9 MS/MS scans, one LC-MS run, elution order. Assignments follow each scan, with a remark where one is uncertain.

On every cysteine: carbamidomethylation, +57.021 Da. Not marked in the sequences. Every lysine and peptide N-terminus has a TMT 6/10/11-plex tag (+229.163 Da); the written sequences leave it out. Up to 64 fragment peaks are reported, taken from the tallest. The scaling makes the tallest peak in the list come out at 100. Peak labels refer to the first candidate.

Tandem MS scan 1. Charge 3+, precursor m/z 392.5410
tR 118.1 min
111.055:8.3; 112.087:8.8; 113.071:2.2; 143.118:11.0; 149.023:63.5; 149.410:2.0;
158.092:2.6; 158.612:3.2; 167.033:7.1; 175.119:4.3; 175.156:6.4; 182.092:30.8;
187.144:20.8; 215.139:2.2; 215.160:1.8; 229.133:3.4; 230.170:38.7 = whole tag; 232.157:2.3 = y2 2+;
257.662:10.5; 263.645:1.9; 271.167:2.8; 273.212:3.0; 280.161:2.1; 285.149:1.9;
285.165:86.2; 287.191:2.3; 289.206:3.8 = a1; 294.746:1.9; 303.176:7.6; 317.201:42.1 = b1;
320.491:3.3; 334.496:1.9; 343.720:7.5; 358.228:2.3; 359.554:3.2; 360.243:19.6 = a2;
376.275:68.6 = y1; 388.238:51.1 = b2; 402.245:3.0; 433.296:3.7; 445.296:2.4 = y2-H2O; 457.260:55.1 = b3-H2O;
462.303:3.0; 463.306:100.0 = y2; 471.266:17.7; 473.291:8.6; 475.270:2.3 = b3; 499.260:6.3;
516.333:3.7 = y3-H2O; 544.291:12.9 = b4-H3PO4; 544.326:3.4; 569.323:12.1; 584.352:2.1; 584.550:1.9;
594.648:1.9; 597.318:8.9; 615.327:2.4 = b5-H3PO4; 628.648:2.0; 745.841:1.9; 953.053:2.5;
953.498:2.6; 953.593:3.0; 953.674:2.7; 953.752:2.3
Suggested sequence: SASS[Phospho]ASK (tentative); or SAS[Phospho]SASK (doubtful)
Organism: Chlamydomonas reinhardtii
Observed mass: 1174.601 Da

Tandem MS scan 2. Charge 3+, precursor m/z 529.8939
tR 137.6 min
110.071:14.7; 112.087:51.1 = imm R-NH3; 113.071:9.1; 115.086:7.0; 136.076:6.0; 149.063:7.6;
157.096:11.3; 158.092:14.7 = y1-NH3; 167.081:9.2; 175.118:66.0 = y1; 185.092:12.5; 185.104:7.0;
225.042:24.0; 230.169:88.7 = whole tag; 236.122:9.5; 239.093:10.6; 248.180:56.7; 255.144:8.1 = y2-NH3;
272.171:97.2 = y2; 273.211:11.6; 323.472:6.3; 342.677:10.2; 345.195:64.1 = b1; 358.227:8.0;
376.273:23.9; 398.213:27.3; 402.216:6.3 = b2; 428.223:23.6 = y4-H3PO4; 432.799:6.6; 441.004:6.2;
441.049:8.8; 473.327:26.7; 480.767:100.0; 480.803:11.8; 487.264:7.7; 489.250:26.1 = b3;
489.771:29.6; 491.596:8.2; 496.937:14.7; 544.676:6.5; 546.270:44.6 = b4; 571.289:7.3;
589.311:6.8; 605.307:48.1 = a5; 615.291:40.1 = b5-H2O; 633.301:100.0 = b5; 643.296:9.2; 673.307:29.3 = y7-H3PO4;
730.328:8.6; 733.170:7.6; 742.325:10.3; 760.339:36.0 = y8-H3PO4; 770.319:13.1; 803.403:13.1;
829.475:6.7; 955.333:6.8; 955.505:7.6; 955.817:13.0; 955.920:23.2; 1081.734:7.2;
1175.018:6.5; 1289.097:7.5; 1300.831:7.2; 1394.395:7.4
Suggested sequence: DGSGSPSGGMSS[Phospho]PR (fairly confident); or DGSGSPSGGMS[Phospho]SPR (doubtful)
Theoretical neutral mass: 1586.6599 Da
Precursor error: -0.0 ppm
Explained intensity: 53%
Observed mass: 1586.660 Da

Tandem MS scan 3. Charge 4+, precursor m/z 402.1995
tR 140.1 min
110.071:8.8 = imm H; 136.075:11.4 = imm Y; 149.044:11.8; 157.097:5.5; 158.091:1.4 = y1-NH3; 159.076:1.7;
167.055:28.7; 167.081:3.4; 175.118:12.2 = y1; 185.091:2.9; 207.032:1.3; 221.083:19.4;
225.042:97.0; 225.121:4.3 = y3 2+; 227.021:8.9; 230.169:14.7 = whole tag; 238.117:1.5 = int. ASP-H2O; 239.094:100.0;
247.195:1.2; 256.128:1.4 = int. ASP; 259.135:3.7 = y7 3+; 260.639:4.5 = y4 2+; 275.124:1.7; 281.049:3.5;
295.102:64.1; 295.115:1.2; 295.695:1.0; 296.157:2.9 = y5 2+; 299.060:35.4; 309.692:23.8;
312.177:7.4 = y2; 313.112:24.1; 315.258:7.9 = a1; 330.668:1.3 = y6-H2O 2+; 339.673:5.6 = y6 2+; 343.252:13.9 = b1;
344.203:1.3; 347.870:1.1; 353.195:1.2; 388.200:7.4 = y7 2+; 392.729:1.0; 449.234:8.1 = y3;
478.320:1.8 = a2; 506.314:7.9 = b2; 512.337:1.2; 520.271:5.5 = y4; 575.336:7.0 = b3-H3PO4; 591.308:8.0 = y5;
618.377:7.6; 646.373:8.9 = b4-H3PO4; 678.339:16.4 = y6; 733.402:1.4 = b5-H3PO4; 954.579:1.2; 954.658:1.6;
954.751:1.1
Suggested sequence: IYS[Phospho]ASPSAAHHR (leaning); or IYSAS[Phospho]PSAAHHR (doubtful)
Organism: Chlamydomonas reinhardtii
Observed mass: 1604.769 Da

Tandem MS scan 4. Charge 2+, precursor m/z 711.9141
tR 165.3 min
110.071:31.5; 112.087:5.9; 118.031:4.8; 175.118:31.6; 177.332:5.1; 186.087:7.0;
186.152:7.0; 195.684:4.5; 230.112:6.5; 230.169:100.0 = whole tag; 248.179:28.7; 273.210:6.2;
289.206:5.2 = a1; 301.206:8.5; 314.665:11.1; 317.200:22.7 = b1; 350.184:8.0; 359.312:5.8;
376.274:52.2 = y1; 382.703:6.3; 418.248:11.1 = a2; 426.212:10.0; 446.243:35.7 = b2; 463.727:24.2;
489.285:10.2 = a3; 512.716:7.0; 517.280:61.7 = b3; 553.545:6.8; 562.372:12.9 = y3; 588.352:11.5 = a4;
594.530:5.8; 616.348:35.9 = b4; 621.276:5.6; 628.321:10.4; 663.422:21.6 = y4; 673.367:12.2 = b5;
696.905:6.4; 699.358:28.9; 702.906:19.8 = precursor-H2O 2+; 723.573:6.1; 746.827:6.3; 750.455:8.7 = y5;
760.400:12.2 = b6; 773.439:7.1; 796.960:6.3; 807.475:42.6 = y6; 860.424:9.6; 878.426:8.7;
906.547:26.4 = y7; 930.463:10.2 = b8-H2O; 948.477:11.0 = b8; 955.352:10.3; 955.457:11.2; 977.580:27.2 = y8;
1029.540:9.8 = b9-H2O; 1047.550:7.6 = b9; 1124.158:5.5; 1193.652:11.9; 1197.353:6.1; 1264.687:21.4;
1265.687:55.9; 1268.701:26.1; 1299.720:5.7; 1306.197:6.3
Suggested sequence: SEAVGSTSVK (confident)
Theoretical neutral mass: 1421.8132 Da
Precursor error: +0.3 ppm
Explained intensity: 54%
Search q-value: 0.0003
Organism: Chlamydomonas reinhardtii
Observed mass: 1421.814 Da

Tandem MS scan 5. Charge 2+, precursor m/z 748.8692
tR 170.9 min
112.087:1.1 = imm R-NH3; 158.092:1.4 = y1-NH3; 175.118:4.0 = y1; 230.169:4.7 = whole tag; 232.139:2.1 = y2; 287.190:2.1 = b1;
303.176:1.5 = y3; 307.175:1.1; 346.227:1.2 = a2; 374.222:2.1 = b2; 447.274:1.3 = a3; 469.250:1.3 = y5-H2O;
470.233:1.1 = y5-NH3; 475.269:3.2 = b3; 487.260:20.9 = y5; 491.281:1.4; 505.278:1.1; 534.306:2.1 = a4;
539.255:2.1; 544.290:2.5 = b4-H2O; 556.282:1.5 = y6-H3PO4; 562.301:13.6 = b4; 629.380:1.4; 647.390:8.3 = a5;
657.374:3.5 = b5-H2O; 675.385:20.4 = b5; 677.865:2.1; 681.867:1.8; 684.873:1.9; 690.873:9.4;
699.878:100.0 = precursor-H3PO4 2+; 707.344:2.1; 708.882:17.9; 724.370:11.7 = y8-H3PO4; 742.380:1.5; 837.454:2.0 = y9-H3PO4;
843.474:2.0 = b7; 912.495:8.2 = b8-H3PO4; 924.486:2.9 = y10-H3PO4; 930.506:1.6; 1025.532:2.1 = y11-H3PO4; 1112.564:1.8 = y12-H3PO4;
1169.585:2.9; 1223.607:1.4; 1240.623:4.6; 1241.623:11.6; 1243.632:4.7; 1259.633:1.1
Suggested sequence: GSTSLPAS[Phospho]PSAGR (confident)
Theoretical neutral mass: 1495.7235 Da
Precursor error: +0.2 ppm
Explained intensity: 76%
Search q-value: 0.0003
Organism: Chlamydomonas reinhardtii
Observed mass: 1495.724 Da

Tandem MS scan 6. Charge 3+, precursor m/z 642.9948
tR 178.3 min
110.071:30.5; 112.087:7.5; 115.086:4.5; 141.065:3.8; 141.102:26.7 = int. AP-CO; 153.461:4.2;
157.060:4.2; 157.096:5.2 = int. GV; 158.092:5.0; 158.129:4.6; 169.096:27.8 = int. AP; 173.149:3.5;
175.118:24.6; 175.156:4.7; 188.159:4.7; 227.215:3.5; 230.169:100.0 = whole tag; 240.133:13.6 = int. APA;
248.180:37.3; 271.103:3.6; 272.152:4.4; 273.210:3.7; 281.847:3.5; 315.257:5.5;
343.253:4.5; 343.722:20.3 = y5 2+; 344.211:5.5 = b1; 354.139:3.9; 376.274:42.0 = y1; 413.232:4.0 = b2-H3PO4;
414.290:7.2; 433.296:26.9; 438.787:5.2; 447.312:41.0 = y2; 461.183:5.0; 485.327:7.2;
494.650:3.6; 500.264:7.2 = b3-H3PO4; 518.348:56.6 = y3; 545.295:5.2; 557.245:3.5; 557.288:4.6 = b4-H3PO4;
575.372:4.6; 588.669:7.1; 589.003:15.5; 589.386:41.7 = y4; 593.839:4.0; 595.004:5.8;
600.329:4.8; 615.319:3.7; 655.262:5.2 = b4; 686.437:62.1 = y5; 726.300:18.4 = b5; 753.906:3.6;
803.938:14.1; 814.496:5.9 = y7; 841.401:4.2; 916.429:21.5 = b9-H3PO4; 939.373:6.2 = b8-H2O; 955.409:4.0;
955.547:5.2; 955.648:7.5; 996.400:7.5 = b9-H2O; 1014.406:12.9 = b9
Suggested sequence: NS[Phospho]SGASGSGVGAPAAAK (leaning); or NSS[Phospho]GASGSGVGAPAAAK (doubtful)
Organism: Chlamydomonas reinhardtii
Observed mass: 1925.963 Da

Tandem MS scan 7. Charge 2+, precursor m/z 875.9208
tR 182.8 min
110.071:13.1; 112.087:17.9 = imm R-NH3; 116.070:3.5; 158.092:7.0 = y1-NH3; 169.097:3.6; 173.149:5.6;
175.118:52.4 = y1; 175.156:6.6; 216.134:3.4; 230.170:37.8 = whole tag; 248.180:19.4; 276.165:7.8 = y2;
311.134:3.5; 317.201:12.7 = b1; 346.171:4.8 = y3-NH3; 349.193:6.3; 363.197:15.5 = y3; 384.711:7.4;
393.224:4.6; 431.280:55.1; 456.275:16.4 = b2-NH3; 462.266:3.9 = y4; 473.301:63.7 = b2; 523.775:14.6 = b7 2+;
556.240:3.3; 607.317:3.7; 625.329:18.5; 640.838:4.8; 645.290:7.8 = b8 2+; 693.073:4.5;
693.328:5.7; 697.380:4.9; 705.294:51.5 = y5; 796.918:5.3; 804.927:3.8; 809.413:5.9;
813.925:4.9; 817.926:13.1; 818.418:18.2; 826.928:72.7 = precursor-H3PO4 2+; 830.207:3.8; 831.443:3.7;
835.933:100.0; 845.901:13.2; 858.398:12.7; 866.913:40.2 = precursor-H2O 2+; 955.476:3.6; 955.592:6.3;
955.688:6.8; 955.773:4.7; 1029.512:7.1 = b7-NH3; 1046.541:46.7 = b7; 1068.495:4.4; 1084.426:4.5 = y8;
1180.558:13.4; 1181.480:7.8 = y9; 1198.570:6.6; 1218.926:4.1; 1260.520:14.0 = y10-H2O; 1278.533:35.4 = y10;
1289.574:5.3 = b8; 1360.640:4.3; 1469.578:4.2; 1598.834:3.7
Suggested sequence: SRPPYTDY[Phospho]VSTR (confident)
Theoretical neutral mass: 1749.8290 Da
Precursor error: -1.1 ppm
Explained intensity: 56%
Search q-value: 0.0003
Organism: Chlamydomonas reinhardtii
Observed mass: 1749.827 Da

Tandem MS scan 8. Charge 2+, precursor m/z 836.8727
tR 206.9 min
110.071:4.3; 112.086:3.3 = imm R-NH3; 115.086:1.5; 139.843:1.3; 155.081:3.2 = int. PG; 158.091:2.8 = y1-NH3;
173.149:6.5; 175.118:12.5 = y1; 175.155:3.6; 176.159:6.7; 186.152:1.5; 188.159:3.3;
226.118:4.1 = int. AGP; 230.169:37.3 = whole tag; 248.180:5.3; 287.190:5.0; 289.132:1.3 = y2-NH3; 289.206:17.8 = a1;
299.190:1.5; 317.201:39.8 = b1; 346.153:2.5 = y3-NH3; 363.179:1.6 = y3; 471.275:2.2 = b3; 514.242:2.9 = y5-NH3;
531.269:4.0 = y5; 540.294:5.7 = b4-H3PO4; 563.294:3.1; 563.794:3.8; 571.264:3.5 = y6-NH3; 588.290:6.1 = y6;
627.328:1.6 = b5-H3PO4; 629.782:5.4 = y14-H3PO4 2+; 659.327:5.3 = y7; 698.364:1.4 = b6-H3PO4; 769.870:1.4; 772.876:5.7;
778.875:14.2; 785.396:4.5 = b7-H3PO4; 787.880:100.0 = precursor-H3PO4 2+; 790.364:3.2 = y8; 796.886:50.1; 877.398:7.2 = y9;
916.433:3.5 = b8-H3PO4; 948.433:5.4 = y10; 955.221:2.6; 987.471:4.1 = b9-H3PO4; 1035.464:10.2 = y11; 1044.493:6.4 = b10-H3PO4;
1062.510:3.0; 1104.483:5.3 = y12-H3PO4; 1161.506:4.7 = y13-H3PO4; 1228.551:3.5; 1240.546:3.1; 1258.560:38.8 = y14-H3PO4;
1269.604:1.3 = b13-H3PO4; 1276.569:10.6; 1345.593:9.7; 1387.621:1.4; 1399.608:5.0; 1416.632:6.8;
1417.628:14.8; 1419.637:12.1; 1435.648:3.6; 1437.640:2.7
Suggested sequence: SPGS[Phospho]SASMAGPAGMR (confident)
Theoretical neutral mass: 1671.7313 Da
Precursor error: -0.3 ppm
Explained intensity: 64%
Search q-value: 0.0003
Organism: Chlamydomonas reinhardtii
Observed mass: 1671.731 Da

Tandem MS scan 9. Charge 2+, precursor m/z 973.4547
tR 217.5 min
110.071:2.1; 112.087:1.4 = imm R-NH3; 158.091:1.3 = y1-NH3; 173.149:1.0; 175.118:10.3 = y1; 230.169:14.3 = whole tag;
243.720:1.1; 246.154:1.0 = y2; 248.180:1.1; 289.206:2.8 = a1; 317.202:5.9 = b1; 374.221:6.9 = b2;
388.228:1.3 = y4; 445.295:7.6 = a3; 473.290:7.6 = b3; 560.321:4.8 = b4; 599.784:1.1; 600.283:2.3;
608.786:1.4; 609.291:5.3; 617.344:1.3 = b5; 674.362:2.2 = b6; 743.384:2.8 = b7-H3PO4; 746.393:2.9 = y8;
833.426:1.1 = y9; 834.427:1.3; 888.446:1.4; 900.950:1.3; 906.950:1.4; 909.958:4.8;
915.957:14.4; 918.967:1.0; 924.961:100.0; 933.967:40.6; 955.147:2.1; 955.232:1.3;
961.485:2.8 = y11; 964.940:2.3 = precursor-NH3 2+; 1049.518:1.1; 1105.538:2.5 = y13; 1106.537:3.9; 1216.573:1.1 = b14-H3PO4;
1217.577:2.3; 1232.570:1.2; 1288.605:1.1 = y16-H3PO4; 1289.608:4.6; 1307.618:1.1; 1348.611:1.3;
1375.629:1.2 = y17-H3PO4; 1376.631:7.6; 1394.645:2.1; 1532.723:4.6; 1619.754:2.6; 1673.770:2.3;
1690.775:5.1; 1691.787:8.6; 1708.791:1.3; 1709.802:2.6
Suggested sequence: SGVSGGS[Phospho]GSGASGGMLAAAR (fairly confident)
Theoretical neutral mass: 1944.8927 Da
Precursor error: +1.1 ppm
Explained intensity: 27%
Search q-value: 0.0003
Organism: Chlamydomonas reinhardtii
Observed mass: 1944.895 Da

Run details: Taxonomy: Chlamydomonas reinhardtii. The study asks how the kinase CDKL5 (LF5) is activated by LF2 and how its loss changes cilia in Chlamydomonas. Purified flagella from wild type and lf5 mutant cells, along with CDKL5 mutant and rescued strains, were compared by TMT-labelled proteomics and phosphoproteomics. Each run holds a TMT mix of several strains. Conditions of this sample: method: TMT 6-plex, Q Exactive Plus. The protease used was trypsin. These are HCD spectra.